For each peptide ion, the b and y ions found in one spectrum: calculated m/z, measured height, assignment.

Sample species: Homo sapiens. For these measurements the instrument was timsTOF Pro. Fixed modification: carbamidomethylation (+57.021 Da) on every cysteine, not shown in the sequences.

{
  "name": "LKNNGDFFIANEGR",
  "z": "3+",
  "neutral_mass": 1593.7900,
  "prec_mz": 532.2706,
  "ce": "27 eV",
  "Mz": [546.263,470.272,806.416,659.347,475.226,642.321,936.457,789.389,361.183,527.294,525.274,395.198,356.229,953.484,677.313,1049.542,273.635],
  "rel": [999,712,679,620,575,464,444,438,424,405,398,379,359,359,313,255,59],
  "ann": ["y5","b4","y7","y6","y4","b6","b8","b7","y3","b5","b9^2","b7^2","b3","y8","y12^2","b9","y5^2"]
}

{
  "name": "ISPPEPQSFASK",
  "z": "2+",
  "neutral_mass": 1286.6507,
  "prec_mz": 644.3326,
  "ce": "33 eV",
  "Mz": [539.282,305.182,764.394,749.383,1087.542,990.489,893.436,667.341],
  "rel": [999,829,760,749,738,681,409,261],
  "ann": ["y5","y3","y7","b7","y10","y9","y8","y6"]
}

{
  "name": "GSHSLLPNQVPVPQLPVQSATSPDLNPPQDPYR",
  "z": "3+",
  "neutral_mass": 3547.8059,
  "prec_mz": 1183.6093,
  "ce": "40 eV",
  "Mz": [1160.582,595.320,872.426,1229.664,991.484,482.236,986.469,1429.228,1477.754],
  "rel": [999,707,682,634,585,536,439,366,305],
  "ann": ["y21^2","b6","y7","b12","y18^2","b5","y8","y26^2","y27^2"]
}

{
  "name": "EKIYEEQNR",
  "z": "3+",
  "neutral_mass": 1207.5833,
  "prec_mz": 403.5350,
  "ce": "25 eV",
  "Mz": [546.263,371.229,289.162,675.306,663.335,838.369,417.220,951.453,476.230,792.377],
  "rel": [999,811,761,704,614,614,549,418,377,336],
  "ann": ["y4","b3","y2","y5","b5","y6","y3","y7","y7^2","b6"]
}

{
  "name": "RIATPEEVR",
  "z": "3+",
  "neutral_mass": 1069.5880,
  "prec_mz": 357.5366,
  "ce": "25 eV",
  "Mz": [730.373,442.277,341.230,629.325,274.187,403.230,532.273,315.166],
  "rel": [999,890,648,609,546,546,523,70],
  "ann": ["y6","b4","b3","y5","y2","y3","y4","y5^2"]
}

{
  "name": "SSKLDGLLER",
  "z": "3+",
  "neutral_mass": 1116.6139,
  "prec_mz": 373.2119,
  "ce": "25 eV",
  "Mz": [515.798,265.668,587.351,417.246,702.378,530.330,588.299,531.277,815.462,304.162],
  "rel": [999,929,837,732,626,563,401,324,317,260],
  "ann": ["y9^2","y4^2","y5","y3","y6","y4","b6","b5","y7","y2"]
}

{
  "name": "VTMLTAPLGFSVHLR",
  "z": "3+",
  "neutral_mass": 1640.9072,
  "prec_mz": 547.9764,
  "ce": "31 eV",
  "Mz": [306.185,513.298,928.536,524.330,548.817,1025.589,408.230,815.452,546.296,1197.674,332.164,611.362,758.431,714.385,425.262,1096.626],
  "rel": [999,851,817,688,682,682,635,635,554,520,493,432,425,344,257,169],
  "ann": ["y5^2","y9^2","y8","y4","y10^2","y9","y7^2","y7","b5","y11","b3","y5","y6","b7","y3","y10"]
}

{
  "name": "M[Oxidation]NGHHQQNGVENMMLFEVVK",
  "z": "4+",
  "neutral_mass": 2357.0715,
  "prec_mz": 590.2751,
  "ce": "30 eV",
  "Mz": [734.445,482.196,621.361,262.086,865.485,345.250,681.784,246.181,474.292,1020.406,560.241,620.309,747.304,963.385,593.225,624.762,510.707,1119.475,721.283,456.166,849.342,319.107,996.526],
  "rel": [999,797,514,492,411,393,393,323,320,301,298,287,272,272,250,206,202,195,191,184,158,140,129],
  "ann": ["y6","b8^2","y5","b2","y7","y3","b12^2","y2","y4","b9","b10^2","y10^2","b13^2","b8","b5","b11^2","b9^2","b10","b6","b4","b7","b3","y8"]
}

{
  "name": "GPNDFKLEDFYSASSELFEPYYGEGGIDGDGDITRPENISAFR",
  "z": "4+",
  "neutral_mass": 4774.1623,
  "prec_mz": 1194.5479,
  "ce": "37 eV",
  "Mz": [950.934,1088.517,1364.628,1088.989,824.408,582.272,1300.107,1137.516,881.921,1484.669,1326.600],
  "rel": [999,934,879,727,684,640,630,576,554,348,206],
  "ann": ["b17^2","y21^2","y25^2","b19^2","y15^2","b10^2","y24^2","b20^2","y16^2","b13","b11"]
}

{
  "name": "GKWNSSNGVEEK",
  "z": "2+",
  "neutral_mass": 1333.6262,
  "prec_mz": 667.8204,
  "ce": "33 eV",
  "Mz": [660.310,372.203,405.198,762.363,831.374,849.395,561.288,963.438,1149.517,1188.528,675.331,930.443,486.246],
  "rel": [999,519,486,447,447,430,353,331,281,276,188,116,66],
  "ann": ["b6","b3","y3","y7","b8","y8","y5","y9","y10","b11","y6","b9","b4"]
}

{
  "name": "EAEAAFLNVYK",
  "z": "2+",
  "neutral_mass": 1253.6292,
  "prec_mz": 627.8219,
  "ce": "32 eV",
  "Mz": [330.130,401.167,783.440,1125.594,854.477,409.245,310.176,1054.557,636.372,925.514,846.399],
  "rel": [999,870,823,752,740,576,458,423,400,329,106],
  "ann": ["b3","b4","y6","y10","y7","y3","y2","y9","y5","y8","b8"]
}